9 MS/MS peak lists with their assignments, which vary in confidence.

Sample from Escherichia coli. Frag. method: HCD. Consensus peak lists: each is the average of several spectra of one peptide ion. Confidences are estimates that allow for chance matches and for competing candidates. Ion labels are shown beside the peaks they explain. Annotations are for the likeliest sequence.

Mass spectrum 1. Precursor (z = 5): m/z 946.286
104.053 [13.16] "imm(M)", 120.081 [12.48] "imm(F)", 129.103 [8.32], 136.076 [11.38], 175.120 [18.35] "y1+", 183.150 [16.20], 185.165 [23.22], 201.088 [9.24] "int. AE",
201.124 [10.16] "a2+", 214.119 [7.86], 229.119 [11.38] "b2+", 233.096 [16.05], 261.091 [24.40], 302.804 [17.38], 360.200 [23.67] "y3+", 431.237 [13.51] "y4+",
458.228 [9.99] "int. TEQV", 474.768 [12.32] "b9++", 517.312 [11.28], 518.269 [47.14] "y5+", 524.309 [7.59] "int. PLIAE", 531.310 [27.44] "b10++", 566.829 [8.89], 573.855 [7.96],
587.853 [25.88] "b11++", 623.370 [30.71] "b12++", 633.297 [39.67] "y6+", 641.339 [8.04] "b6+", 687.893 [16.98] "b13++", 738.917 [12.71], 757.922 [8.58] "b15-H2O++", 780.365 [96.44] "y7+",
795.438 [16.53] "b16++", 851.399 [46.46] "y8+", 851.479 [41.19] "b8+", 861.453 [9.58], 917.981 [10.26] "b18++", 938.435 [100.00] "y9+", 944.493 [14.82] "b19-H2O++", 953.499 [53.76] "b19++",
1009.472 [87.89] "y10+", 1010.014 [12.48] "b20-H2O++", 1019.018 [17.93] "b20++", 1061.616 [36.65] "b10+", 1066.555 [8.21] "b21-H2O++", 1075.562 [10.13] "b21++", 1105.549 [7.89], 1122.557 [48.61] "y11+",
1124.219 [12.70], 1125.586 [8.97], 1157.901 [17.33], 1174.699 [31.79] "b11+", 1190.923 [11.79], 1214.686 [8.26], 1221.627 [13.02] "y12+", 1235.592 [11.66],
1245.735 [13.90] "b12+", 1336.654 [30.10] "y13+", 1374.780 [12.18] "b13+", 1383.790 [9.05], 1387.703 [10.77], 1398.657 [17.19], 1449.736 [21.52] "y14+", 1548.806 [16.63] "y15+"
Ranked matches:
1. LDAQGRPIPLIAETGGMNAMIVDSSALTEQVVIDVLASAFDSAGQR: 99%
Bonds covered: 27 of 45
Residues whose order the peaks leave open: L1-D2, A3-R6, P7-I8, T14-G16, M17-N18, V22-V31, G44-Q45

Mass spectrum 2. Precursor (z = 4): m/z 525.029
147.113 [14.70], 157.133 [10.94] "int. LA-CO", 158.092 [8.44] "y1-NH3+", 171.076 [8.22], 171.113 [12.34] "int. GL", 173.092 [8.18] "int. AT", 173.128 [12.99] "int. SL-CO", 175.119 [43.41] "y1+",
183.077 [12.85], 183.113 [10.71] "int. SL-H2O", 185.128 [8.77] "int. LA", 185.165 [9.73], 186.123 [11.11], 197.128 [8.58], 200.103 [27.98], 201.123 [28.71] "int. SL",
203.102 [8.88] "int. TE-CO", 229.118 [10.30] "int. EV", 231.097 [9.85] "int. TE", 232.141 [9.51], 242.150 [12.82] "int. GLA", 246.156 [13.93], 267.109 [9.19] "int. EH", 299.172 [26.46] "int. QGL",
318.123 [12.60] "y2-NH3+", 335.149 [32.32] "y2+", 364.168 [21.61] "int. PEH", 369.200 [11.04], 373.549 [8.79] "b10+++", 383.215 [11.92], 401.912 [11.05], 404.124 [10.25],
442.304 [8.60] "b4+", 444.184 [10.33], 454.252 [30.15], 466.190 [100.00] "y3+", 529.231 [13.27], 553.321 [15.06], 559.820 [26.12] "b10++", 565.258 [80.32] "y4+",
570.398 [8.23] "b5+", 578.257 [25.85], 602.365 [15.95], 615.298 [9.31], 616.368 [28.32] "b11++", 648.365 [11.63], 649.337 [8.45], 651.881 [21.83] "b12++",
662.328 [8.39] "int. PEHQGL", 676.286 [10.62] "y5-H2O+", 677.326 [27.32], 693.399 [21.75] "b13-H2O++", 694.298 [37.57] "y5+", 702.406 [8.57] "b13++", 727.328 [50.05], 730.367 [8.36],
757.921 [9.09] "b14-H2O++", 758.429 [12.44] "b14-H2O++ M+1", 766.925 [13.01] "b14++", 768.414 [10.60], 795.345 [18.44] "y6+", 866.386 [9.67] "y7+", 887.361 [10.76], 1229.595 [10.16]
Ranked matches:
1. KSLLKPEHQGLATEVMC[Carbamidomethyl]R: 99%
Bonds covered: 10 of 17
Residues whose order the peaks leave open: K1-L4, P6-G10

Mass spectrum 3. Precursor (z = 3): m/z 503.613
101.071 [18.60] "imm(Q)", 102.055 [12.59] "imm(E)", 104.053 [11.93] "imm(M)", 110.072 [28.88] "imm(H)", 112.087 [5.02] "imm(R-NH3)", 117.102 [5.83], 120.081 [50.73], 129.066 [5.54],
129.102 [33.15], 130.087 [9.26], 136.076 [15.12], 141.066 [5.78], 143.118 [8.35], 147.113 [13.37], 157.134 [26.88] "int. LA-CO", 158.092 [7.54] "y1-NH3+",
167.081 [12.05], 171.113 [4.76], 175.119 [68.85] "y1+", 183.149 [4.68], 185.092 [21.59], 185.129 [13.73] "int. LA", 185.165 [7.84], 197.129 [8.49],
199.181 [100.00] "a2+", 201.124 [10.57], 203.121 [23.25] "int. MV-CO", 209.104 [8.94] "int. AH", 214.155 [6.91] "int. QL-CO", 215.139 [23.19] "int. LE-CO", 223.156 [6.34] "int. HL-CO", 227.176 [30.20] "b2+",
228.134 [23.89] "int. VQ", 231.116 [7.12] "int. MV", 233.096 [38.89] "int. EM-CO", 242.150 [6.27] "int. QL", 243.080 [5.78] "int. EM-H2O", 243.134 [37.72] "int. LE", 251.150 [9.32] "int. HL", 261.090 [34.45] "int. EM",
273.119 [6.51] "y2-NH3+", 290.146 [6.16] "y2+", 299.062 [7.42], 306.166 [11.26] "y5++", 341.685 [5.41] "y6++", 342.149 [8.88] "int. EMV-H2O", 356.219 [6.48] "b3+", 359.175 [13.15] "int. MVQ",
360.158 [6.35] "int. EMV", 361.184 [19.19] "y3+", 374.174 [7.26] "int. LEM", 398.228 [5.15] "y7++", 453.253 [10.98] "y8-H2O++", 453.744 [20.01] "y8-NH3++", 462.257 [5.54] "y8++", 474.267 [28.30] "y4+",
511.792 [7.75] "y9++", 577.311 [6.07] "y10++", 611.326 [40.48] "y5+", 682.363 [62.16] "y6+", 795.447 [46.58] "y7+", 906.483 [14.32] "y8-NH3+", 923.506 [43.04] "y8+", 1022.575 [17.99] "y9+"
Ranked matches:
1. LLEMVQLAHLADR: 99%
Bonds covered: 11 of 12
Residues whose order the peaks leave open: none

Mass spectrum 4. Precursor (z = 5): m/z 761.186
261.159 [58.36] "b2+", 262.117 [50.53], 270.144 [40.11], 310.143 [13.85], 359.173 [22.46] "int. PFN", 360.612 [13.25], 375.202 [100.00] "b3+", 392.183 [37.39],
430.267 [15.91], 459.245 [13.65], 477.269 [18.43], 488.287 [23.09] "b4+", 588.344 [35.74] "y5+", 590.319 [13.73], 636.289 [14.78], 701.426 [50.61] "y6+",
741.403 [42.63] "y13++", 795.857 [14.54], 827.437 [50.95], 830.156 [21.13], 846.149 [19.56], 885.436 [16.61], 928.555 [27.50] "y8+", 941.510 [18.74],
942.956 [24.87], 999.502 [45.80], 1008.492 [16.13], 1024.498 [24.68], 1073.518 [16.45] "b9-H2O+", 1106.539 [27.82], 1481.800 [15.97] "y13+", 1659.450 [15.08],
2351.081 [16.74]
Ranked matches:
1. LFNLPFNMNTFHQMWGVKDPQEAQNIINAQKK: 60%

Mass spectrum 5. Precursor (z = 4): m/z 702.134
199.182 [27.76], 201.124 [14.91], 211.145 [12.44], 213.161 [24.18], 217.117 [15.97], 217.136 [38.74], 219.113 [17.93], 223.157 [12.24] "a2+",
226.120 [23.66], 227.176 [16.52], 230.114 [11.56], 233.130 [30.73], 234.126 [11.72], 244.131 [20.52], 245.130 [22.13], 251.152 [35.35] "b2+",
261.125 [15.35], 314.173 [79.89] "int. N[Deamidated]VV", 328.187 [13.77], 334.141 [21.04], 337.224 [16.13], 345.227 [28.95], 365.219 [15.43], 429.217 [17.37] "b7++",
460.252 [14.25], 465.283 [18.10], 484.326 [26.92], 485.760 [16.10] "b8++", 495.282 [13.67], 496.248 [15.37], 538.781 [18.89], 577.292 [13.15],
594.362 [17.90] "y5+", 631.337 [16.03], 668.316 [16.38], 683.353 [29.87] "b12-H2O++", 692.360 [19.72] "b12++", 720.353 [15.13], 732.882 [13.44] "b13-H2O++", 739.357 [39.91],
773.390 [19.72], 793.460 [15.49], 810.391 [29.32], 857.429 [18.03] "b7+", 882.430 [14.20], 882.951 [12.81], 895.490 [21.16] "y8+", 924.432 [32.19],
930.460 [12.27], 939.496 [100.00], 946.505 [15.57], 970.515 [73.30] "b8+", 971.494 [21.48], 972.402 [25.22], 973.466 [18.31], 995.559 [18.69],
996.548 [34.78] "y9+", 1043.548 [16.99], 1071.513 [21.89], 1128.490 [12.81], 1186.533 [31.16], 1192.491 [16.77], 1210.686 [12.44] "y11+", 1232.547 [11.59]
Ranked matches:
1. LHTYRDAIPTQSVLTITSN[Deamidated]VVYGKK: 90%
Bonds covered: 8 of 24
Residues whose order the peaks leave open: L1-H2, T3-A7, P9-S12, V13-L14, T15-I16, S18-V20, V21-K25

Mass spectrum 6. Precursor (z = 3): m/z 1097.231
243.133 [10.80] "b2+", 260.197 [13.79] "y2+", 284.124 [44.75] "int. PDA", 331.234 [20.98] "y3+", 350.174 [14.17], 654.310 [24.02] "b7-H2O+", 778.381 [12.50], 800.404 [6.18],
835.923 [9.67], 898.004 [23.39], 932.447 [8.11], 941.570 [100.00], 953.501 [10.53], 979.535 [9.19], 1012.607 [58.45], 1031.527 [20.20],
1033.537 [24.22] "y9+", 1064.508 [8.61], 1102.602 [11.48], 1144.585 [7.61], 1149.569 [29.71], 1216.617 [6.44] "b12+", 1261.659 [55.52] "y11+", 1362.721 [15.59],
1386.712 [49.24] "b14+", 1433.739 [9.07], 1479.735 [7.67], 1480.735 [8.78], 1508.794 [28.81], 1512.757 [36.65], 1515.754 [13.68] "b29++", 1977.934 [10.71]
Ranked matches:
1. LEN[Deamidated]SLGGIKDMGGLPDALFVIDADHEHIAIK: 60%

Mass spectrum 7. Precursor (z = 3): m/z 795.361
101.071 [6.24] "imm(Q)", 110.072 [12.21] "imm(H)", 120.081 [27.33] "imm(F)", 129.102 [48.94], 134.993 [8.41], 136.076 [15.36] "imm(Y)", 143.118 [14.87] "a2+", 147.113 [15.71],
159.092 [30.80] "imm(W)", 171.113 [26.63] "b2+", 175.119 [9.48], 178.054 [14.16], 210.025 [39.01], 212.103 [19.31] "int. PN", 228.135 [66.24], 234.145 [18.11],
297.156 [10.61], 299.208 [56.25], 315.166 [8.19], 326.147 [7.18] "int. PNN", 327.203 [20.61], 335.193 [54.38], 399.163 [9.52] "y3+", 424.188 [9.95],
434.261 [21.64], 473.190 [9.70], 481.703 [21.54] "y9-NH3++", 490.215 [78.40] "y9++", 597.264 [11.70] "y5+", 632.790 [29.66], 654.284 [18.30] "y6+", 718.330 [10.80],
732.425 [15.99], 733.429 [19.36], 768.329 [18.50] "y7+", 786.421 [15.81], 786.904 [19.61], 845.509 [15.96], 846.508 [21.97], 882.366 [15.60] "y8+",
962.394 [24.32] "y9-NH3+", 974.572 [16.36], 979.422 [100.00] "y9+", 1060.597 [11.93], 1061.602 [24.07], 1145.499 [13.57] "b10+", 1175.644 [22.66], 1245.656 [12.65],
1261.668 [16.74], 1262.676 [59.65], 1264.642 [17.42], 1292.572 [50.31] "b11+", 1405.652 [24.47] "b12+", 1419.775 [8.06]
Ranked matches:
1. LGWSQYHDTGFIPNNGPTHEN: 90%
Bonds covered: 9 of 20
Residues whose order the peaks leave open: L1-G2, W3-G10, P17-T18, H19-N21

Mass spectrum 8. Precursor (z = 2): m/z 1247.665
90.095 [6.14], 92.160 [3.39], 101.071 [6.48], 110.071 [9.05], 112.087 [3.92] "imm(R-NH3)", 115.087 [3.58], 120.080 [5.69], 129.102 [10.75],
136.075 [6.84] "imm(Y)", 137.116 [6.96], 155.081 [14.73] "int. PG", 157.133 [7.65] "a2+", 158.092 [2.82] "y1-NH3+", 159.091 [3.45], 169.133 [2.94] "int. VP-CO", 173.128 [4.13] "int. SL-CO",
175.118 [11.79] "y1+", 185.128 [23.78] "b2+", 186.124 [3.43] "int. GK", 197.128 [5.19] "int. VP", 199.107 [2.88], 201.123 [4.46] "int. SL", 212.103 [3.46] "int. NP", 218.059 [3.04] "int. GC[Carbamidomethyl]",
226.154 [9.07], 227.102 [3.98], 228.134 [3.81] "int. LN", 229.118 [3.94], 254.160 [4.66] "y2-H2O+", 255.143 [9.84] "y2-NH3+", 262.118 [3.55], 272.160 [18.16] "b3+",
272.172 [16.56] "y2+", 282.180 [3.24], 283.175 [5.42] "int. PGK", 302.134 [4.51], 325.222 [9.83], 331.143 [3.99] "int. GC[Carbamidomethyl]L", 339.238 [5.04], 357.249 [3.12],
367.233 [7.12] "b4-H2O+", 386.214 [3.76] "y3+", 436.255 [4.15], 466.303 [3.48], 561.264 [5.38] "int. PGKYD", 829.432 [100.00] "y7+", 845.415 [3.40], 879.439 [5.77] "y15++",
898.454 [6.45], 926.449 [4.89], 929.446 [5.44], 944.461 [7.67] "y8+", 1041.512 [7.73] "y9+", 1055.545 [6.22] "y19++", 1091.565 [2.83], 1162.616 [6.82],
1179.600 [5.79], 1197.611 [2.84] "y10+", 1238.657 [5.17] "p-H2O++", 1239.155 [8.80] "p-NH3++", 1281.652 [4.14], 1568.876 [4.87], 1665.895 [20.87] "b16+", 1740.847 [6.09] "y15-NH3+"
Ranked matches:
1. LASLPGVVPGKYDRPN[Deamidated]GC[Carbamidomethyl]LLNPR: 99%
Bonds covered: 11 of 22
Residues whose order the peaks leave open: L1-A2, P5-V8, P9-D13, G17-L20

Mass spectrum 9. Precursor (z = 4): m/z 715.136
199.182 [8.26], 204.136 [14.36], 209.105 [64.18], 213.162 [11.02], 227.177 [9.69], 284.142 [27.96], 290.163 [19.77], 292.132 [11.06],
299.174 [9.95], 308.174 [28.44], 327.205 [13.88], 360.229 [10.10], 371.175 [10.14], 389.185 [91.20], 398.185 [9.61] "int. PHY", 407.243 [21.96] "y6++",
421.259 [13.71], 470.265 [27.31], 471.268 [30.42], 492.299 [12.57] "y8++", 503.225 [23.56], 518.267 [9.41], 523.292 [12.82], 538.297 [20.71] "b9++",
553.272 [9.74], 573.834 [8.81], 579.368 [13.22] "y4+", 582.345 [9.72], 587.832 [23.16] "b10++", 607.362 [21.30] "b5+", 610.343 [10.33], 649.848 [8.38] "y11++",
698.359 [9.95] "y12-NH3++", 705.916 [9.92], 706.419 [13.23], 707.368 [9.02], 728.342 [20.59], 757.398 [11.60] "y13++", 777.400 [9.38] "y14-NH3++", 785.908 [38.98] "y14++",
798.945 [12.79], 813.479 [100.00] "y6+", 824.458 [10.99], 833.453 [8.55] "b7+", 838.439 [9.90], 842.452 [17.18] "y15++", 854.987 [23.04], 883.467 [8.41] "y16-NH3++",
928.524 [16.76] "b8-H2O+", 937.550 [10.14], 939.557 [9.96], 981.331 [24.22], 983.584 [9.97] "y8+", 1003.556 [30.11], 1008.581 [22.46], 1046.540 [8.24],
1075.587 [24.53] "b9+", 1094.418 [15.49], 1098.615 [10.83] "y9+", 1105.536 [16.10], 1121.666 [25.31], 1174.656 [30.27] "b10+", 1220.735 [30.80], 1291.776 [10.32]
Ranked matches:
1. LKDLHPELEVIGTNAEDAVPHYLRK: 90%
Bonds covered: 11 of 24
Residues whose order the peaks leave open: L1-H5, P6-E7, L8-E9, T13-N14, A15-E16, A18-V19, P20-H21, Y22-K25